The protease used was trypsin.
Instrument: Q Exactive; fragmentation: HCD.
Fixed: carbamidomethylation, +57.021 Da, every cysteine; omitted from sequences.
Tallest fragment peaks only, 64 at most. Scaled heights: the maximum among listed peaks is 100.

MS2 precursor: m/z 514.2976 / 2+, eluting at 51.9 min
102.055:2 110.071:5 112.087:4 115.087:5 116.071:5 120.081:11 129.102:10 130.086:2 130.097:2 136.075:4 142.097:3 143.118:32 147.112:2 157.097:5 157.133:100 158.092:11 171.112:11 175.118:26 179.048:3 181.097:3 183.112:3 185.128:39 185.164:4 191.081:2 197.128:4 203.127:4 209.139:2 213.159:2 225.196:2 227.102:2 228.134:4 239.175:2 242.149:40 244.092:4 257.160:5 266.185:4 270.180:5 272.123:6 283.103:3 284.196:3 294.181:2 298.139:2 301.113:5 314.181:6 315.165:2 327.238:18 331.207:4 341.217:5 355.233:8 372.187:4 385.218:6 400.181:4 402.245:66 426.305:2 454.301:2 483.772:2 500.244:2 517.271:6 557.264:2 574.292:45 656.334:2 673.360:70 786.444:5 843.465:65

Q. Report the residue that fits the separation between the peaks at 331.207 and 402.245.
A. The peaks are 71.038 apart, matching alanine (A) with residue mass 71.037.

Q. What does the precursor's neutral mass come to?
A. 1026.581 Da, calculated as (m/z − 1.00728) × 2.

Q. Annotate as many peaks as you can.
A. 175.12: y1 +R, 331.21: y3 +GV, 402.25: y4 +A, 517.27: y5 +D, 574.29: y6 +G, 673.36: y7 +V, 786.44: y8 +I, 843.47: y9 +G, 185.13: b2 +AI, 242.15: b3 +G, 355.23: b4 +I, 454.30: b5 +V, 158.09: y1-NH3, 257.16: y2-NH3, 314.18: y3-NH3, 385.22: y4-NH3, 500.24: y5-NH3, 557.26: y6-NH3, 656.33: y7-NH3, 157.13: a2, 327.24: a4, 426.31: a5, 129.10: int VG-CO, 143.12: int IG-CO, 157.10: int VG, 171.11: int IG, 185.16: int IV-CO, 213.16: int IV, 228.13: int AGV, 244.09: int GDA, 270.18: int GIV, 272.12: int VGD, 284.20: int IGI, 301.11: int GDAG, 112.09: immonium R-NH3

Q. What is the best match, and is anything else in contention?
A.
#1 AIGIVGDAGVR [99%]

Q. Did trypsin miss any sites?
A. No, none.

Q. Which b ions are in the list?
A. b2, b3, b4 and b5.

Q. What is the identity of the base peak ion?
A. The peak at m/z 157.133 is the ion a2, which here means the first 2 residues (AI), charge 1+, minus CO.

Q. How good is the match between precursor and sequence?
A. Expected m/z 514.2984; deviation -1.5 ppm.